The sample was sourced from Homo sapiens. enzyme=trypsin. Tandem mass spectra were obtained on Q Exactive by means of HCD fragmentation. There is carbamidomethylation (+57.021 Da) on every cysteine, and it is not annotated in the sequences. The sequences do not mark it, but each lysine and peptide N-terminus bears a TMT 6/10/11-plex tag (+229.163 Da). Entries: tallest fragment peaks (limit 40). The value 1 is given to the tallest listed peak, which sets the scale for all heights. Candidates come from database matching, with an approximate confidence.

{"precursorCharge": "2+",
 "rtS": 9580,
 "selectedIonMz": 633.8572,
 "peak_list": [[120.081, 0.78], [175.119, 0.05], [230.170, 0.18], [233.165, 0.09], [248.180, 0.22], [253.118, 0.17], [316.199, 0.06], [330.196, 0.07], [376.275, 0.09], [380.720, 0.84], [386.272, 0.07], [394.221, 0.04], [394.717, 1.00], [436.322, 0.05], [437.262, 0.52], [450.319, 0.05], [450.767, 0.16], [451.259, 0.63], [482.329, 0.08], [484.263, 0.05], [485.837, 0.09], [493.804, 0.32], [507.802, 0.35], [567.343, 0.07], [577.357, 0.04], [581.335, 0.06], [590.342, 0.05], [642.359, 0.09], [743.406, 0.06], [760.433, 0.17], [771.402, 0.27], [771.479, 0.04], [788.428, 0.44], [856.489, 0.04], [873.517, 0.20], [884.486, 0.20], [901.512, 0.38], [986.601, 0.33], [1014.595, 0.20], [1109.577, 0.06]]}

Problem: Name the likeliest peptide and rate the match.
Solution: RICELLFS (prob. 0.95)

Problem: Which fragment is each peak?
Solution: b(4)^2 = 394.72; imm. F = 120.08; b(5)^2 = 451.26; b(4) = 788.43; b(5) = 901.51; b(6)^2 = 507.80; a(6) = 986.60; b(4)-17 = 771.40; b(6) = 1014.60; a(5) = 873.52; b(5)-17 = 884.49; intact tag = 230.17; a(4) = 760.43; y(2) = 253.12; b(3)-17 = 642.36; b(2)-17 = 482.33; b(1) = 386.27; b(7)^2 = 581.34

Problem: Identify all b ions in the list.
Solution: b1, b4, b5, b6 and b7.